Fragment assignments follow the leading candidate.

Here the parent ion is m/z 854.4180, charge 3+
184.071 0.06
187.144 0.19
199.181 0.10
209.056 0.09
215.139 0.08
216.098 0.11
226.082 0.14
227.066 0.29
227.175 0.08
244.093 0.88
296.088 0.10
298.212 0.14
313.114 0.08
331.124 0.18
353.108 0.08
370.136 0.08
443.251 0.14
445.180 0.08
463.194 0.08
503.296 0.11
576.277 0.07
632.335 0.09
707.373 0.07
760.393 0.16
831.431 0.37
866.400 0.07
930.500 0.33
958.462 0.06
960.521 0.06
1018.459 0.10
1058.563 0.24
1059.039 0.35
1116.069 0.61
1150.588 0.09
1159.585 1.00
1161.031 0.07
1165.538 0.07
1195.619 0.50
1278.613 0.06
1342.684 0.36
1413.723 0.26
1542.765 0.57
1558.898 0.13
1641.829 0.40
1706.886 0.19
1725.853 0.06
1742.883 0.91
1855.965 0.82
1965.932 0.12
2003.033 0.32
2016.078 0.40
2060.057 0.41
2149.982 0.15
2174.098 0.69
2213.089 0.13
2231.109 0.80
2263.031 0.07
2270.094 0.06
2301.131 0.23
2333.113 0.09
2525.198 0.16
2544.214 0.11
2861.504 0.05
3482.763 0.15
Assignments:
187.144,internal-IT-CO
215.139,internal-IT
216.098,a(2)
226.082,b(2)-H2O
227.066,b(2)-NH3
244.093,b(2)
313.114,b(3)-H2O
331.124,b(3)
370.136,b(4)-H2O
443.251,internal-ITVE
503.296,y(4)
632.335,y(5)
760.393,y(6)
831.431,y(7)
930.500,y(8)
1058.563,y(9)
1059.039,y(19)²⁺
1116.069,y(21)²⁺
1159.585,y(22)²⁺
1195.619,y(10)
1342.684,y(11)
1413.723,y(12)
1542.765,y(13)
1641.829,y(14)
1725.853,y(15)-NH3
1742.883,y(15)
1855.965,y(16)
2003.033,y(17)
2060.057,y(18)
2174.098,y(20)
2231.109,y(21)
2301.131,y(22)-NH3
Proposed peptides:
#1 DQSGGGGFITVEAFHQVAQETNIR (prob. 0.99)
Elemental formula: C110H169N33O38; Calculated monoisotopic mass: 2560.2306 Da; Precursor mass error: +0.6 ppm; Backbone bonds with an ion: 19 of 23; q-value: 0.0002; Observed mass: 2560.232 Da; Order not fixed by the main ion series: D1-Q2, T21-R24

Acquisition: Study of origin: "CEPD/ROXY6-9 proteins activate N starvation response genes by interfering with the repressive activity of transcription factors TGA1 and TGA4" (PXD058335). Source organism: Arabidopsis thaliana. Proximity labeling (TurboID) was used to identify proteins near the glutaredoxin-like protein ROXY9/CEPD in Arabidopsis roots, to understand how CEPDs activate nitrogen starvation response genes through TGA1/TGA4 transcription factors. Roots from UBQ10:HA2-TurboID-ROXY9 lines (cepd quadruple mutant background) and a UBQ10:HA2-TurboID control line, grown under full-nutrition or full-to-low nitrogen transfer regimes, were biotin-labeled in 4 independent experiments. Sample conditions: strain: Col-0; material: root; treatment: biotin 150 µM, 1 h; extract: streptavidin pull-down of biotinylated proteins. Proteolytic enzyme: trypsin. The instrument in this experiment was Q Exactive HF. These are deconvoluted peaks, so an ion of higher charge, the precursor included, can appear at its 1+ m/z.